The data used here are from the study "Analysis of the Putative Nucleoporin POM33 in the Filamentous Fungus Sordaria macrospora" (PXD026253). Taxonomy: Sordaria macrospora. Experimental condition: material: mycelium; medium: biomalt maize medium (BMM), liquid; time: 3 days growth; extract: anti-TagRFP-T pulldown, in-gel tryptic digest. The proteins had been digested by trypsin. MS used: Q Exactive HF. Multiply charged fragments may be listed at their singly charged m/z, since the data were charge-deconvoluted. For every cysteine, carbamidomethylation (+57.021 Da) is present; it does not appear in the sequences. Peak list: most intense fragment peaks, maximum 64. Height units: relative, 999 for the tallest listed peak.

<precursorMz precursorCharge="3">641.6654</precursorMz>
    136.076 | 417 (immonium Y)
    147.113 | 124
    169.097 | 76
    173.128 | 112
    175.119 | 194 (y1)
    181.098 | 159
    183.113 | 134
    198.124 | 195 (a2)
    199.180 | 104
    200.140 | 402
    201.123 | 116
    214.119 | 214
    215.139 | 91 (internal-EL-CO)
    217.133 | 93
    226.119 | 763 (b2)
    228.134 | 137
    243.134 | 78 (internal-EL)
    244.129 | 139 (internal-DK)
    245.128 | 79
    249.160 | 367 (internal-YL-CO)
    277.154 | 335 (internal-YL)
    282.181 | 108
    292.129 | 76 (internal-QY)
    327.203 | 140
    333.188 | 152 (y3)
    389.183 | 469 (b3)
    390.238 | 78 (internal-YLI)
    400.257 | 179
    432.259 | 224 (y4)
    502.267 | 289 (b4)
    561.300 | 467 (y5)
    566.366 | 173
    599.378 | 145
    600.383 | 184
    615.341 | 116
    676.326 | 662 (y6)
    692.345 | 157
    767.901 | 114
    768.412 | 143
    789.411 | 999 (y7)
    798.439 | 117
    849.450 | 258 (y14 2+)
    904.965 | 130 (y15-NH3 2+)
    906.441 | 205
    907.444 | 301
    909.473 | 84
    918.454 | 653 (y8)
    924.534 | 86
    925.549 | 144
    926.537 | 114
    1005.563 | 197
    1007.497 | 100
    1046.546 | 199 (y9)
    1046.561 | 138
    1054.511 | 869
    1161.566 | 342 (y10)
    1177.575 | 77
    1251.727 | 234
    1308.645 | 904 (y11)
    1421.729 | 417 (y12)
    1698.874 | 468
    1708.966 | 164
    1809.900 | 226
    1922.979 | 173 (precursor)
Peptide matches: {"PQYLIFDKELDEVSAR": "confident, 99%"}
Mods: none | Formula: C87H135N21O28 | Matched intensity: 57% | Order not shown by the fragments: P1-Q2, S14-A15